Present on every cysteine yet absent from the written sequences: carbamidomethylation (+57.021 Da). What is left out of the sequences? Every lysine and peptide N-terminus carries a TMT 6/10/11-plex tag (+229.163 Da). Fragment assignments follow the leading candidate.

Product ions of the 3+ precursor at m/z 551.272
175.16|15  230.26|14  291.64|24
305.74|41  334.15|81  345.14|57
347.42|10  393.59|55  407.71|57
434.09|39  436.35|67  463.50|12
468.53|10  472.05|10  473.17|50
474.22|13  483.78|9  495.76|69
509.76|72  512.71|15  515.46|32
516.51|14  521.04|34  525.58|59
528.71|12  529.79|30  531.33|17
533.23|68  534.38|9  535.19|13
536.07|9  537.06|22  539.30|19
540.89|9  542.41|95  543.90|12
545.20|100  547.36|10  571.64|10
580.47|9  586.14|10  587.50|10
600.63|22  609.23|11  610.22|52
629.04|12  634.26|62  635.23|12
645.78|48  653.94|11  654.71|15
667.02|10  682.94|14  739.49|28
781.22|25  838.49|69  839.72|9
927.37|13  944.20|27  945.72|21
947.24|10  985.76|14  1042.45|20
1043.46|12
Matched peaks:
  545.20 p-H2O+++
  334.15 b4++
  509.76 b7++
  838.49 y8
  533.23 y5
  436.35 b6++
  634.26 y6
  345.14 b1
  407.71 b5++
  610.22 b3
  473.17 b2
  305.74 b3++
  434.09 y4
  739.49 b12++
  781.22 y7
  1042.45 y10
  654.71 y12++
  175.16 y1
  474.22 b2 M+1
  635.23 y6 M+1
  1043.46 y10 M+1
  534.38 y5 M+1
Sequence: DQHGFGFTVSGDR
Assignment confidence: firm, 99%
Other contenders: none
Modifications: only the fixed ones
Calculated mass: 1650.7953 Da
Matched intensity: 52%
Backbone bonds with an ion: 10 of 12
Measured neutral mass: 1650.794 Da

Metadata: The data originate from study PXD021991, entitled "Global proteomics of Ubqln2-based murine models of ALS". The study's record names Homo sapiens and Mus musculus. Conditions of this sample: material: hippocampus; tmt channels: Ubqln2 knockout and wild type littermates mixed; method: TMT10-plex SPS-MS3, Orbitrap Fusion; fraction: 2. Proteins were digested with trypsin. Fragmentation: CID. Expect fragment mass errors of up to 0.5 m/z.